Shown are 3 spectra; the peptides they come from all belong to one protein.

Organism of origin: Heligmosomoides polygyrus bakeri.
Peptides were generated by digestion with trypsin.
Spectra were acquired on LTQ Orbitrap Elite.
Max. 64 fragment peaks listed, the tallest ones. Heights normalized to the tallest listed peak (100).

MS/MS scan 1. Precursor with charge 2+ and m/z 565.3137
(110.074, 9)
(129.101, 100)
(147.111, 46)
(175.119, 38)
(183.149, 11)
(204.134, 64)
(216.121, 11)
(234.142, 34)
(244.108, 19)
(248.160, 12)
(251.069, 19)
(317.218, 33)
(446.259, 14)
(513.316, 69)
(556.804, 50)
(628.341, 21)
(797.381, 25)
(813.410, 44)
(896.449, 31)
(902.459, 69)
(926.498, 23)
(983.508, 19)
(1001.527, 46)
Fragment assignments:
* 147.11 = y1
* 204.13 = y2
* 317.22 = y3
* 446.26 = y4
* 902.46 = y8
* 1001.53 = y9
* 813.41 = b7
* 926.50 = b8
* 983.51 = b9
* 129.10 = y1-H2O
* 556.80 = prec-NH3^2
Leading candidate: KVDQNVEIGK (secure, 99%)

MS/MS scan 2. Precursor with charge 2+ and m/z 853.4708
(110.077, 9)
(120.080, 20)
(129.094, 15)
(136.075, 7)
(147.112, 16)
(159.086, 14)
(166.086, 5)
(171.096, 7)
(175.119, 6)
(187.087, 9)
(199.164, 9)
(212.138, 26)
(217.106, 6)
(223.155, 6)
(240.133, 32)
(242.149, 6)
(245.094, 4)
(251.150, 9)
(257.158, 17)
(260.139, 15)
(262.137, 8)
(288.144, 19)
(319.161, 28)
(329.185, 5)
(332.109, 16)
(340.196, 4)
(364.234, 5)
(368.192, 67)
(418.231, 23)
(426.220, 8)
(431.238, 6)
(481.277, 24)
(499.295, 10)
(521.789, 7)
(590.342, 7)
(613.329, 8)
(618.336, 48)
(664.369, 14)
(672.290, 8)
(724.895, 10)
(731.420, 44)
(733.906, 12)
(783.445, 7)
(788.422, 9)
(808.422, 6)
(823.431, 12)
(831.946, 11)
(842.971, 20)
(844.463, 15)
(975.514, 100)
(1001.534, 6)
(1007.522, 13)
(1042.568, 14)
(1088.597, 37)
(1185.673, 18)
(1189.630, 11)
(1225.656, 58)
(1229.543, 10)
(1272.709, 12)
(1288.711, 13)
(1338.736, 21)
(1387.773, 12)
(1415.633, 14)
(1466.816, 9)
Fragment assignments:
* 147.11 = y1
* 262.14 = y2
* 319.16 = y3
* 418.23 = y4
* 664.37 = y6
* 975.51 = y9
* 1088.60 = y10
* 1225.66 = y11
* 613.33 = y11^2
* 1338.74 = y12
* 1466.82 = y13
* 733.91 = y13^2
* 783.45 = y14^2
* 240.13 = b2
* 368.19 = b3
* 481.28 = b4
* 618.34 = b5
* 731.42 = b6
* 1042.57 = b9
* 521.79 = b9^2
* 1189.63 = b10
* 1288.71 = b11
* 1387.77 = b12
* 499.30 = y5-H2O
* 724.90 = y13-H2O^2
* 212.14 = a2
* 340.20 = a3
* 590.34 = a5
* 844.46 = prec-H2O^2
* 223.16 = IH-CO internal
* 242.15 = QI internal
* 251.15 = IH internal
* 364.23 = IHL internal
* 120.08 = immonium F
Leading candidate: (+26)-NVQIHLPVDFVVGDK (probable, 85%)

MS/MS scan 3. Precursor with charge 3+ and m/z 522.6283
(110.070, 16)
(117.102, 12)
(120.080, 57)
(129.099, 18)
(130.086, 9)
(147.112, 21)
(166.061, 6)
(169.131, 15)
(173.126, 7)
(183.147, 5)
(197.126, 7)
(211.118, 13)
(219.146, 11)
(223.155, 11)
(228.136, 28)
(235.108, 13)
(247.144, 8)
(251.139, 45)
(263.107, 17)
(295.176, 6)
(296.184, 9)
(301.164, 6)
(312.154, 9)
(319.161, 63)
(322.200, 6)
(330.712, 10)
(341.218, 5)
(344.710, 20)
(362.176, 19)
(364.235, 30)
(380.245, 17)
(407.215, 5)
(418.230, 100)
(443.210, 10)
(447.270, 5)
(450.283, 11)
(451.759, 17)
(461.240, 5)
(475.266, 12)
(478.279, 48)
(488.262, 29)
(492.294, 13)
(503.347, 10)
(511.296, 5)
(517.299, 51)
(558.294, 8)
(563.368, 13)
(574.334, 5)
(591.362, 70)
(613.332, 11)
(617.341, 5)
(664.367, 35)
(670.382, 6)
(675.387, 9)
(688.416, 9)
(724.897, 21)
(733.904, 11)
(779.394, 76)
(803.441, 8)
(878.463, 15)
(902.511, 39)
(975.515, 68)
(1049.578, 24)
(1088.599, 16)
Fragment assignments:
* 147.11 = y1
* 319.16 = y3
* 418.23 = y4
* 517.30 = y5
* 664.37 = y6
* 779.39 = y7
* 878.46 = y8
* 975.52 = y9
* 488.26 = y9^2
* 1088.60 = y10
* 613.33 = y11^2
* 733.90 = y13^2
* 228.14 = b2
* 341.22 = b3
* 478.28 = b4
* 591.36 = b5
* 296.18 = b5^2
* 688.42 = b6
* 344.71 = b6^2
* 902.51 = b8
* 451.76 = b8^2
* 1049.58 = b9
* 130.09 = y1-NH3
* 724.90 = y13-H2O^2
* 574.33 = b5-NH3
* 450.28 = a4
* 563.37 = a5
* 247.14 = FV internal
* 312.15 = PVD internal
* 364.24 = IHL internal
* 447.27 = HLPV internal
* 461.24 = VDFV internal
* 492.29 = QIHL internal
* 558.29 = PVDFV internal
* 110.07 = immonium H
* 120.08 = immonium F
Leading candidate: VQIHLPVDFVVGDK (secure, 99%)

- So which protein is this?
  Phosphoglycerate kinase (HPBE_LOCUS20431, A0A183GDT5).

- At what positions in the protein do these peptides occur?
  KVDQNVEIGK (244-253), NVQIHLPVDFVVGDK (275-289), VQIHLPVDFVVGDK (276-289).

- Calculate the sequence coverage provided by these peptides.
  Coverage: 25 of 415 residues, 6%.